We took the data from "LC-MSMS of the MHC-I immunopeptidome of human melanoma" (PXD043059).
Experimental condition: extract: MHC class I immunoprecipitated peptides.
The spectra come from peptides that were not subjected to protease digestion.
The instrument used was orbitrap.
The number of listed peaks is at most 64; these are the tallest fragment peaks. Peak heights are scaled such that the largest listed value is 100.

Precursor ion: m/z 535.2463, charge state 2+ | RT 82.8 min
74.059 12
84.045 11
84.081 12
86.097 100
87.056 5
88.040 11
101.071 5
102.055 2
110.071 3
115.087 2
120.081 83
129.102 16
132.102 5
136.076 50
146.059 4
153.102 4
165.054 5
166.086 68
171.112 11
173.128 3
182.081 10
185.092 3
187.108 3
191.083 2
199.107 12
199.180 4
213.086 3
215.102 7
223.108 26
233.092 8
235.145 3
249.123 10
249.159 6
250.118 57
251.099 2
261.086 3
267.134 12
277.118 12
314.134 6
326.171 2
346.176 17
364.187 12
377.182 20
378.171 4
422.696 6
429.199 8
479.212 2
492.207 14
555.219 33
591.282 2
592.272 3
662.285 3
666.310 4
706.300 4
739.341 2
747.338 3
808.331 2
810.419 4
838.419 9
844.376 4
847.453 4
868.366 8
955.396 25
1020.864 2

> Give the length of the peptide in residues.
The peptide is 9 residues long.

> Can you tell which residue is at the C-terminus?
Phenylalanine, symbol F.

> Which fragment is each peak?
166.09 (y1), 267.13 (y2), 364.19 (y3), 479.21 (y4), 377.18 (b3), 492.21 (b4), 591.28 (b5), 706.30 (b6), 249.12 (y2-H2O), 346.18 (y3-H2O), 261.09 (b2-NH3), 87.06 (a1), 250.12 (a2), 171.11 (internal PT-CO), 185.09 (internal DP-CO), 187.11 (internal VD-CO), 199.11 (internal PT), 213.09 (internal DP), 215.10 (internal VD), 314.13 (internal DPT), 429.20 (internal VDVD), 74.06 (immonium T), 88.04 (immonium D), 120.08 (immonium F), 136.08 (immonium Y)

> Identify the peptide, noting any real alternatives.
{"NYVDVDPTF": "99%"}

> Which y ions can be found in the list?
y1, y2, y3 and y4.

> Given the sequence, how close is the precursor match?
Taking 535.2455 as the calculated m/z, the error equals +1.5 ppm.

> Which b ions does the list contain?
b3, b4, b5 and b6.

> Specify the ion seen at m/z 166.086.
m/z 166.086 is labelled y1, which refers to the last residue (F), charge 1+.